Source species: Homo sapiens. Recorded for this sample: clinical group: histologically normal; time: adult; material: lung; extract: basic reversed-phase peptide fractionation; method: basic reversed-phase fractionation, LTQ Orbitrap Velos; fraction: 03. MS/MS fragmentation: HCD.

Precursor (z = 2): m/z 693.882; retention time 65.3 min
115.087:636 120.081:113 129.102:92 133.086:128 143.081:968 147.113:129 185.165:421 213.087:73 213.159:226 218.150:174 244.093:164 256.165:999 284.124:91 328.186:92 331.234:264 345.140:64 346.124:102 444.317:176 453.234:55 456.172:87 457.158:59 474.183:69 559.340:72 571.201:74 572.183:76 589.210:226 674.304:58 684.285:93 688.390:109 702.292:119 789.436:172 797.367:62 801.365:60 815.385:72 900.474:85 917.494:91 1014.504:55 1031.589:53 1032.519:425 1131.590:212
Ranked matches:
* [+43.0058]-VLVDQTEDILAK 0.99
Molecular formula: C60H103N15O22; Backbone bonds with an ion: 11 of 11; Order not fixed by the main ion series: none
What each peak is:
115.087 636 a1
120.081 113 none
129.102 92 y1-H2O
133.086 128 none
143.081 968 b1
147.113 129 y1
185.165 421 int. LV-CO
213.087 73 none
213.159 226 int. LV
218.150 174 y2
244.093 164 int. DQ
256.165 999 b2
284.124 91 none
328.186 92 int. LVD
331.234 264 y3
345.140 64 int. DQT
346.124 102 int. TED
444.317 176 y4
453.234 55 none
456.172 87 none
457.158 59 none
474.183 69 int. DQTE
559.340 72 y5
571.201 74 none
572.183 76 none
589.210 226 none
674.304 58 none
684.285 93 none
688.390 109 y6
702.292 119 none
789.436 172 y7
797.367 62 none
801.365 60 none
815.385 72 none
900.474 85 y8-NH3
917.494 91 y8
1014.504 55 y9-H2O
1031.589 53 none
1032.519 425 y9
1131.590 212 y10